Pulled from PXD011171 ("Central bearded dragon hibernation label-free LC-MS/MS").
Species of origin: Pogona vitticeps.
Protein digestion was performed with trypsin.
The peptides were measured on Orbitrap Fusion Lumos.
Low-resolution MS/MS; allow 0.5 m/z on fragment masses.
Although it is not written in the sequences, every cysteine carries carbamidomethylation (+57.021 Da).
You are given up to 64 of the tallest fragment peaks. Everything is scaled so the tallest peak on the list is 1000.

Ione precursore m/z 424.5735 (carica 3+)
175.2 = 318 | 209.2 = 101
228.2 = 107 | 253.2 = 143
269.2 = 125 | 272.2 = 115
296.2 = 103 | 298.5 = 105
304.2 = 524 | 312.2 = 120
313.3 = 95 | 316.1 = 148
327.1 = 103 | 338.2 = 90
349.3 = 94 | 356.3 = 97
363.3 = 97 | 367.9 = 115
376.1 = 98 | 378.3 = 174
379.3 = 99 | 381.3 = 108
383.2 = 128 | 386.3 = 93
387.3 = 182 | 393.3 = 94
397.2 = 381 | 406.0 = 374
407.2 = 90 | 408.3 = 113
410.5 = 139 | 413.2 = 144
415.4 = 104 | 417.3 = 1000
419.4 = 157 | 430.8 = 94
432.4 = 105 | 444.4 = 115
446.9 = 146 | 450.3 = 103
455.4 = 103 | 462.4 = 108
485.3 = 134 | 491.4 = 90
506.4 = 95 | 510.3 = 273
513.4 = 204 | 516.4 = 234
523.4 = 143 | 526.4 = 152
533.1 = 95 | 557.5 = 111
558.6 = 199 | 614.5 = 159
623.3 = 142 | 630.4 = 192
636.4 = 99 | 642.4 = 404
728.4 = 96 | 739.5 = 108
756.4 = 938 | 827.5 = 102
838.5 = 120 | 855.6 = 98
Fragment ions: {"175.2": "y1", "304.2": "y2", "417.3": "y3", "516.4": "y4", "630.4": "y5", "558.6": "y9(2+)", "406.0": "y10(3+)", "513.4": "b5", "642.4": "b6", "756.4": "b7", "855.6": "b8", "296.2": "b3-NH3", "408.3": "b4-H2O"}
Sequences that fit:
  GVRLSENVIER (prob. 99%)
Elemental formula: C53H94N18O18 | Precursor error: -0.5 ppm | Bonds covered: 8 of 10 | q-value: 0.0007 | Source protein: MICOS complex subunit MIC19 isoform X1 (CHCHD3, A0A6J0UCK6) | Protein positions: 65-75 | Observed mass: 1270.699 Da | Stretches of unproven order: R3-S5